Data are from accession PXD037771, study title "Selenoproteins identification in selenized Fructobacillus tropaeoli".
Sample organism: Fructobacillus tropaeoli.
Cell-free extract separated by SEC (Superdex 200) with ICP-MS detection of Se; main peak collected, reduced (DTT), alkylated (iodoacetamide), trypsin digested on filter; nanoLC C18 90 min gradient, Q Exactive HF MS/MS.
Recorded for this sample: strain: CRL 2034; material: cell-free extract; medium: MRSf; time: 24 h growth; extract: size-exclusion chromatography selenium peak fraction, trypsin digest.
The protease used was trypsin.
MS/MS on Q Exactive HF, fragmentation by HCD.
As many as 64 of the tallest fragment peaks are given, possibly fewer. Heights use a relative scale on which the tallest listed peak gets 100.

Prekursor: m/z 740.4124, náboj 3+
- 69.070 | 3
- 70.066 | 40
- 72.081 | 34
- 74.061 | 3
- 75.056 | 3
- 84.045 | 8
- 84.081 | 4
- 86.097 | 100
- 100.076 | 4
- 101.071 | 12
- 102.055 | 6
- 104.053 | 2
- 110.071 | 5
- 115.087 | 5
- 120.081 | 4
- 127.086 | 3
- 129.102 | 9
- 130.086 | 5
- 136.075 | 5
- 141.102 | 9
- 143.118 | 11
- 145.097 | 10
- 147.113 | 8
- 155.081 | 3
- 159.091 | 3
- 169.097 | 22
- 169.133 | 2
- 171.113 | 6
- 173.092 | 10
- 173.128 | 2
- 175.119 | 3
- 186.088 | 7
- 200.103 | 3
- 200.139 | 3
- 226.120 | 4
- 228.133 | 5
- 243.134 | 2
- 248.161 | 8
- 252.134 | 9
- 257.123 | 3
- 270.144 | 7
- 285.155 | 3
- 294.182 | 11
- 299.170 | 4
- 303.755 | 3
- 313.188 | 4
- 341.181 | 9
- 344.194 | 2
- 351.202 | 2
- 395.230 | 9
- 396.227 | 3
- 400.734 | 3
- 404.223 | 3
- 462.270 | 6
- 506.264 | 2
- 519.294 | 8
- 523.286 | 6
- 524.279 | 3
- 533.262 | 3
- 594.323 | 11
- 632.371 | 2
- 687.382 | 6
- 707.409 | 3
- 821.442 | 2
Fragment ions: 147.113 = y_1 +K; 74.061 = y_1^2+; 248.161 = y_2 +T; 395.230 = y_3 +F; 523.286 = y_4 +Q; 594.323 = y_5 +A; 707.409 = y_6 +I; 821.442 = y_7 +N; 173.092 = b_2 +AT; 270.144 = b_3 +P; 341.181 = b_4 +A; 129.102 = y_1-H2O; 130.086 = y_1-NH3; 506.264 = y_4-NH3; 155.081 = b_2-H2O; 252.134 = b_3-H2O; 145.097 = a_2; 313.188 = a_4; 141.102 = int. PA-CO; 143.118 = int. LG-CO; 169.097 = int. PA; 171.113 = int. LG; 186.088 = int. GQ; 200.103 = int. QA; 200.139 = int. IN-CO; 226.120 = int. GPA; 228.133 = int. IN; 257.123 = int. GQA; 285.155 = int. GIN; 294.182 = int. PPV; 299.170 = int. LGQ; 351.202 = int. PPVG; 462.270 = int. PAPPV; 519.294 = int. PAPPVG; 70.066 = imm(P); 72.081 = imm(V); 84.045 = imm(Q-NH3); 84.081 = imm(K-NH3); 86.097 = imm(L/I); 101.071 = imm(Q); 120.081 = imm(F)
Proposed peptide: ATPAPPVGPALGQAGINIAQFTK (confidence 90%)
Molecular formula: C101H163N27O29; Calculated mass: 2218.2110 Da; Error: +2.0 ppm